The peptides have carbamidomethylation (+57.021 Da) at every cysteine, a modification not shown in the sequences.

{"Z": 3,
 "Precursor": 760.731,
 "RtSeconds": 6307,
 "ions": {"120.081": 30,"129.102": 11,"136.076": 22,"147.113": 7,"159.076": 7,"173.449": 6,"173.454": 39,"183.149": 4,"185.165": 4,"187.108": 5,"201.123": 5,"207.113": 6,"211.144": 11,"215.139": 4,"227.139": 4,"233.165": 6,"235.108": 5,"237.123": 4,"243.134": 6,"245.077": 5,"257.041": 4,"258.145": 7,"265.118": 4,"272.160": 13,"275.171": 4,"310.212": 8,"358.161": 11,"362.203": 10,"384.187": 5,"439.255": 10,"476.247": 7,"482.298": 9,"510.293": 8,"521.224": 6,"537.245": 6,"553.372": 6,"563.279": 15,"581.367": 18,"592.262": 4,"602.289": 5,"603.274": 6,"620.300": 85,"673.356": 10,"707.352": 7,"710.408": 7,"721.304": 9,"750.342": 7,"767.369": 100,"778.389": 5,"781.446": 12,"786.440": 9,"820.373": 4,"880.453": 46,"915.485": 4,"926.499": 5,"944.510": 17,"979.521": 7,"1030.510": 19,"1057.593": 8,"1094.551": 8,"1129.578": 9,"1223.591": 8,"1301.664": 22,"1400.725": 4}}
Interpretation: TGLPLVEAYLEDVLFGSNSQK (99%)
Molecular formula: C103H162N24O34
Calculated mass: 2279.1685 Da
Bonds covered: 18 of 20
Taxon: Sulfurospirillum multivorans
Observed mass: 2279.171 Da
Residues whose order the peaks leave open: T1-G2, P4-L5
Identified fragments:
| m/z | ion |
|---|---|
| 147.113 | y1 |
| 275.171 | y2 |
| 362.203 | y3 |
| 476.247 | y4 |
| 563.279 | y5 |
| 620.300 | y6 |
| 767.369 | y7 |
| 384.187 | y7++ |
| 880.453 | y8 |
| 979.521 | y9 |
| 1094.551 | y10 |
| 1223.591 | y11 |
| 159.076 | b2 |
| 272.160 | b3 |
| 482.298 | b5 |
| 581.367 | b6 |
| 710.408 | b7 |
| 781.446 | b8 |
| 944.510 | b9 |
| 1057.593 | b10 |
| 1301.664 | b12 |
| 1400.725 | b13 |
| 129.102 | y1-H2O |
| 258.145 | y2-NH3 |
| 602.289 | y6-H2O |
| 603.274 | y6-NH3 |
| 750.342 | y7-NH3 |
| 926.499 | b9-H2O |
| 553.372 | a6 |
| 183.149 | internal LP-CO |
| 207.113 | internal AY-CO |
| 211.144 | internal LP |
| 215.139 | internal LE-CO |
| 235.108 | internal AY |
| 243.134 | internal LE |
| 245.077 | internal ED |
| 310.212 | internal PLV |
| 358.161 | internal LED |
| 439.255 | internal PLVE |
| 510.293 | internal PLVEA |
| 521.224 | internal YLED |
| 673.356 | internal PLVEAY |
| 120.081 | immonium F |
| 136.076 | immonium Y |

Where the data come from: Species listed for the study: Sulfurospirillum multivorans and Sulfurospirillum cavolei NBRC 109482. The digestion used trypsin. Fragmentation: HCD; instrument: Orbitrap Fusion.